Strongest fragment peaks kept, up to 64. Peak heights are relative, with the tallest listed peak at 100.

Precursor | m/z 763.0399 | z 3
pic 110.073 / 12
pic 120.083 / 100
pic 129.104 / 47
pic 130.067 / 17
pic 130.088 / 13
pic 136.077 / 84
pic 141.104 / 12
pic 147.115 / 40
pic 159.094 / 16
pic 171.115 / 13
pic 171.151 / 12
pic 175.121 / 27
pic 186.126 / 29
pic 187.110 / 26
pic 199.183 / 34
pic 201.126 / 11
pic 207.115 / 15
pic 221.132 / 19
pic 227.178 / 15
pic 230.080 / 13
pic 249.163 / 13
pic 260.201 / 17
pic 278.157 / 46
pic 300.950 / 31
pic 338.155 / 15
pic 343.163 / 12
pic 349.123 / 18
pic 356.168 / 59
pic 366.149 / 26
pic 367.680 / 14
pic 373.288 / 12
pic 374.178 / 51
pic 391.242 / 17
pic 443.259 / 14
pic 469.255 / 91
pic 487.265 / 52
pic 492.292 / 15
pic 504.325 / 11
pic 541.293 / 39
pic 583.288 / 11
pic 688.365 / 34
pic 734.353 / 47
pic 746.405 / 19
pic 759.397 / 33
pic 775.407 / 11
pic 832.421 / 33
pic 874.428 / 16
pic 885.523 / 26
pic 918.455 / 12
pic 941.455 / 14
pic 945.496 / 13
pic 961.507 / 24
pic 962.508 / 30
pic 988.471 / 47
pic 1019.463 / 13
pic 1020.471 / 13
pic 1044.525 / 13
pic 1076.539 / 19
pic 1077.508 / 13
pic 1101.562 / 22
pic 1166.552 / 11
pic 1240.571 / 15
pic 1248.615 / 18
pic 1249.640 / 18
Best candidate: [Carbamyl]-SFKDILDGKYDDLPEDAFR
Confidence in the match: very low, 30%
Lower-ranked matches: none found
What each peak is: y1 = 175.121, y6 = 734.353, y6++ = 367.680, y16++ = 941.455, F immonium = 120.083, Y immonium = 136.077

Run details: Sample conditions: material: bacterial cells; medium: meat simulation medium; time: exponential growth phase. Protease used: trypsin. Peptides were fragmented with HCD and the spectra were recorded on Q Exactive HF-X.